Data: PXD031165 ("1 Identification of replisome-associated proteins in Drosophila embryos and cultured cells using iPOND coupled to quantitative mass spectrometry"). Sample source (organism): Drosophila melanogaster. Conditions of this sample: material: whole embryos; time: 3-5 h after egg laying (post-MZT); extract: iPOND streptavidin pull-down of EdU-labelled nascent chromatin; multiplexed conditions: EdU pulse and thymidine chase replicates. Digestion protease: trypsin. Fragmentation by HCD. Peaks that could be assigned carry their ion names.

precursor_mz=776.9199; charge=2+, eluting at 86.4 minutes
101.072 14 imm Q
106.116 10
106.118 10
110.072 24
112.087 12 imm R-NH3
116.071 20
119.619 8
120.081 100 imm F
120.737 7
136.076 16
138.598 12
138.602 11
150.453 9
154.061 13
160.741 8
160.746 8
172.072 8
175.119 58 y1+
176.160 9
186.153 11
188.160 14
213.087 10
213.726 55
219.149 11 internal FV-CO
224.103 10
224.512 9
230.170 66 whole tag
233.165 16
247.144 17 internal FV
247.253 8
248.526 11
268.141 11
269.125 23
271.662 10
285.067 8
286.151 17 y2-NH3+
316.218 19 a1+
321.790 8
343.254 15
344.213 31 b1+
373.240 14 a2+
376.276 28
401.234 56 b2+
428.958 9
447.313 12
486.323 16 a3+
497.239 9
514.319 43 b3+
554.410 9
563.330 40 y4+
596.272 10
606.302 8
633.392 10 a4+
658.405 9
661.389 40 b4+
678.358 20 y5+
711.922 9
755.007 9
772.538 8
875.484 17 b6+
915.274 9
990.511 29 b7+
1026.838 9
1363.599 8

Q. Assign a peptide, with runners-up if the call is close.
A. [+229.1629]-NGIFVDDFLQR
Match confidence: firm
Alternatives: nothing close

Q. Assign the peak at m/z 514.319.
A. The peak at m/z 514.319 comes from b3+, that is, the first 3 residues (NGI), charge 1+.

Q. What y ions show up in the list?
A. y1, y4 and y5.